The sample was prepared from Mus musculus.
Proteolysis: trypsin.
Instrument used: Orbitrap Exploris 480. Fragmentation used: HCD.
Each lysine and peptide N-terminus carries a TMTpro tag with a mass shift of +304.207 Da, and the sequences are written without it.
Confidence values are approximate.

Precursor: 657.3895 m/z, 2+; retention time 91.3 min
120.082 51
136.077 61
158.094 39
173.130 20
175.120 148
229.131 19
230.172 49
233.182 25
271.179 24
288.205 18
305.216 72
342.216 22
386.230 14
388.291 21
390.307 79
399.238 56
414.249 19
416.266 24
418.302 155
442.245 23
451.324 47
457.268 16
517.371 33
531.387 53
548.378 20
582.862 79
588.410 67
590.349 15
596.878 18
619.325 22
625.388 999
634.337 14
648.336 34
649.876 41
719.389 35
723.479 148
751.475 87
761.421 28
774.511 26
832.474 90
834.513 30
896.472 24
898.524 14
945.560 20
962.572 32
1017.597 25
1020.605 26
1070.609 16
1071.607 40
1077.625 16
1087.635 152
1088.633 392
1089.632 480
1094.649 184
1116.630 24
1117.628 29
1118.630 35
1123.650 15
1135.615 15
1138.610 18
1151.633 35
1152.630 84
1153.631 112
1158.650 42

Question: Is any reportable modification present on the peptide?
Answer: Yes. To be listed: oxidation on M5.

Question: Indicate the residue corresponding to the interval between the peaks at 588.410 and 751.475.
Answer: Taking the difference yields 163.065, in agreement with tyrosine (Y), residue mass 163.063.

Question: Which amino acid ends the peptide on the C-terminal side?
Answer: Arginine (R).

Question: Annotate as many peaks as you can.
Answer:
136.08	imm Y
158.09	y1-NH3
175.12	y1
271.18	y2-NH3
288.21	y2
305.22	whole tag
390.31	a1
399.24	y3-NH3
416.27	y3
418.30	b1
531.39	b2
588.41	b3
625.39	parent-CH4SO(2+)
719.39	y6-CH4SO
723.48	a4
751.48	b4
832.47	y7-CH4SO
834.51	b5-CH4SO
896.47	y7
962.57	b6-CH4SO

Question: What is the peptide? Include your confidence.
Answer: ILGYM(+15.99)QLR - 99%

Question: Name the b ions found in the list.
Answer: b1, b2, b3 and b4.

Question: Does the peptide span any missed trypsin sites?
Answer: It has none.

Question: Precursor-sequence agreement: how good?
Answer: The theoretical m/z is 657.3822, which gives an error of +11.2 ppm.